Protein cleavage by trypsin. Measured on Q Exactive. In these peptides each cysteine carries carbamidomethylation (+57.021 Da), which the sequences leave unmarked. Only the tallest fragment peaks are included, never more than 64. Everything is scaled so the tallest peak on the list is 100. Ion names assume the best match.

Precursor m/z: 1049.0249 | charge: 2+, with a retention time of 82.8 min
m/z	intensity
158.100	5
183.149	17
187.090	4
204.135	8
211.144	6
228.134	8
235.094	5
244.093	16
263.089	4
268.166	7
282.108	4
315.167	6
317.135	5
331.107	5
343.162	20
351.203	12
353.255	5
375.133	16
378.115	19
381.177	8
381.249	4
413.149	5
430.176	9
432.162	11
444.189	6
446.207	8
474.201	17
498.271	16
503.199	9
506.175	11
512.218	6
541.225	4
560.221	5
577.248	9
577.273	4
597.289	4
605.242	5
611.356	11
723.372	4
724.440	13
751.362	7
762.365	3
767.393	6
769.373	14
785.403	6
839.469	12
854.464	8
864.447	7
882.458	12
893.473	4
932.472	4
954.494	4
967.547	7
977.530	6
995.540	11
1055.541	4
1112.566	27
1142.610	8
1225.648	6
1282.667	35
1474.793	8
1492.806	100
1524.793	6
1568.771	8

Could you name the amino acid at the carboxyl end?
Lysine (K).

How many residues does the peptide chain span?
The peptide has 20 residues.

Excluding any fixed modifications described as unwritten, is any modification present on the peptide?
No modifications to list.

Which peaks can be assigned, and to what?
y2 +GK 204.135
y3 +F 351.203
y4 +F 498.271
y5 +L 611.356
y6 +L 724.440
y7 +D 839.469
y8 +D 954.494
y9 +T 1055.541
y10 +G 1112.566
y11 +L 1225.648
y12 +G 1282.667
y14 +PI 1492.806
b2 +MM 263.089
b3 +D 378.115
b5 +AG 506.175
b6 +V 605.242
y14-H2O 1474.793
a2 235.094
a6 577.248
int. PI-CO 183.149
int. PI 211.144
int. AGV 228.134
int. DAG 244.093
int. PIG 268.166
int. DAGV 343.162
int. MDAG 375.133
int. PIGL 381.249

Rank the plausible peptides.
* MMDAGVPIGLGTDDLLFFGK 99%

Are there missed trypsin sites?
Missed cleavages: none.